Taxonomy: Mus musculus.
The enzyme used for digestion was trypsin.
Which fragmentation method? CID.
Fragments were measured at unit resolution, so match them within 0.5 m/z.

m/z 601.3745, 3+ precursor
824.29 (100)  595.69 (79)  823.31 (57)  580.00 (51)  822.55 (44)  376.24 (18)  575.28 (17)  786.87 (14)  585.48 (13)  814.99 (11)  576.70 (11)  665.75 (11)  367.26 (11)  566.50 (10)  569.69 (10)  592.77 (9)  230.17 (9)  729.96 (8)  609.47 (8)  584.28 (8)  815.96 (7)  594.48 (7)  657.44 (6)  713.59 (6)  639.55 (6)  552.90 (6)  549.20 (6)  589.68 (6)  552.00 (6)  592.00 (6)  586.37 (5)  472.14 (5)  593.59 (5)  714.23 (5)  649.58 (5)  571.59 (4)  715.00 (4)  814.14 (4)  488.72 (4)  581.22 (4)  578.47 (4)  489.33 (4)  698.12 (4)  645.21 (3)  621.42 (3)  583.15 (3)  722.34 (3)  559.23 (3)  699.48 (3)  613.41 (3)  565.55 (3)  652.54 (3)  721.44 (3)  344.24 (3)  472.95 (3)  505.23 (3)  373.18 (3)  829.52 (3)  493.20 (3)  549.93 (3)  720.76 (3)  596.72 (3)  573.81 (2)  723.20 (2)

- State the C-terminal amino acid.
  Lysine, i.e. K.

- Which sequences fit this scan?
  [TMT6plex]-NQILQNEK[TMT6plex]K[TMT6plex] (prob. 99%)

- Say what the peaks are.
  595.69,precursor-H2O+++
376.24,y1
585.48,b3
665.75,y7++
367.26,y2++
729.96,y8++
609.47,y6++
586.37,b3 13C
472.14,b2
344.24,b1

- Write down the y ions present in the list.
  y1, y2, y6, y7 and y8.

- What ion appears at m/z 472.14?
  That's b2 at m/z 472.14, in other words the first 2 residues (NQ), charge 1+.